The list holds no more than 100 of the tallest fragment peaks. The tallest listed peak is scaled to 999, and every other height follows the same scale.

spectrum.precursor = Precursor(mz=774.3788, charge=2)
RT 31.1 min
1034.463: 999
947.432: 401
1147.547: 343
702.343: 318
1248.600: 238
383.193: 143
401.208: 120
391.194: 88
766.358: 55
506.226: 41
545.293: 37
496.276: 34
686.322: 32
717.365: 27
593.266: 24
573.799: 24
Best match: ADITLSC[+71.0371]APVDESR
Confidence: 65%
Not ruled out: something unlisted (35%)
Peaks accounted for:
- 383.193: b4-H2O
- 391.194: y3
- 401.208: b4
- 496.276: b5-H2O
- 506.226: y4
- 702.343: y6
- 947.432: y8
- 1034.463: y9
- 1147.547: y10
- 1248.600: y11

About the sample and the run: Sample organism: Arabidopsis thaliana. The sample: strain: Col-0; time: 2.5 weeks growth; medium: soil, 16 hour photoperiod. Digestion was done with trypsin. The experiment used Q Exactive as its mass spectrometer.